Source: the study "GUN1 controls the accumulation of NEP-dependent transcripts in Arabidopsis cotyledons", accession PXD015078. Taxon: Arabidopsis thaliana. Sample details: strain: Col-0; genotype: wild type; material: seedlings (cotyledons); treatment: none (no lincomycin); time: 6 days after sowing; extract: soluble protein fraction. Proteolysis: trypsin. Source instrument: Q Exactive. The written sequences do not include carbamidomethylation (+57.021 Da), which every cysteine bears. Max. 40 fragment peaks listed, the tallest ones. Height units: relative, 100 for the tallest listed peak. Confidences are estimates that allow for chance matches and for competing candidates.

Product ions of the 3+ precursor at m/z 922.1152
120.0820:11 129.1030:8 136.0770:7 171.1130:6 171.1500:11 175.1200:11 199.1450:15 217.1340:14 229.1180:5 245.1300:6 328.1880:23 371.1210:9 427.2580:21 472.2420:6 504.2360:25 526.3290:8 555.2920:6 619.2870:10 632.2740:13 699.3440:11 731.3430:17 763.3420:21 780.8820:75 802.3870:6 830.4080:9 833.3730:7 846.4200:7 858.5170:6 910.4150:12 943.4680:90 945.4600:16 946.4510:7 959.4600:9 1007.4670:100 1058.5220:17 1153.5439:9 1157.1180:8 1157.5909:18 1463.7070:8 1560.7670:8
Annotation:
120.0820 → imm(F)
171.1130 → internal-VA
171.1500 → a2
175.1200 → y1
199.1450 → b2
217.1340 → internal-PF-CO
229.1180 → internal-VE
245.1300 → internal-PF
328.1880 → b3
427.2580 → b4
504.2360 → y9^2+
526.3290 → b5
555.2920 → y5-CH4SO
619.2870 → y5
699.3440 → y7-CH4SO
763.3420 → y7
846.4200 → y8-CH4SO
910.4150 → y8
943.4680 → y9-CH4SO
1007.4670 → y9
1058.5220 → b10
1157.5909 → b11
Rank 1: VVEVVSGDCLVVADDSIPFGSPM(+15.99)AER (probable, 90%)
Modifications: oxidation on M23; Elemental formula: C118H190N30O42S2; Monoisotopic mass: 2763.3095 Da; Intensity explained: 66%; Cleavages seen: 11 of 25